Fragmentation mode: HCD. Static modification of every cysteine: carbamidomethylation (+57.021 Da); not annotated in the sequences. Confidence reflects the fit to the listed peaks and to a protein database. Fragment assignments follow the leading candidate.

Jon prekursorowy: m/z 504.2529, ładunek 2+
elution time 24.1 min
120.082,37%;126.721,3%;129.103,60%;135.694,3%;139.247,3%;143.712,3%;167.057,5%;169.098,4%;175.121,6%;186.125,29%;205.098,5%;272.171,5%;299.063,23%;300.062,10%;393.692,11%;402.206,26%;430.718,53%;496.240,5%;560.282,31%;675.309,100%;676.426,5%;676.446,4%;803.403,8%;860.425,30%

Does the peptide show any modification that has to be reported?
The answer is no.

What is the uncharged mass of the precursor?
First m/z − 1.00728, then × 2: 1006.491 Da.

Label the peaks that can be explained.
{"y(1)": 175.121, "y(4)": 560.282, "y(5)": 675.309, "y(6)": 803.403, "y(6)(2+)": 402.206, "y(7)": 860.425, "y(7)(2+)": 430.718, "b(2)": 205.098, "y(6)-17(2+)": 393.692, "internal-GK": 186.125, "imm. F": 120.082}

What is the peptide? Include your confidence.
FGKDEQQR - 99%

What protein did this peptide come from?
Complex I assembly factor TIMMDC1, mitochondrial (TIMMDC1, Q9NPL8), residues 62 to 69.

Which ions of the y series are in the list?
y1, y4, y5, y6 and y7.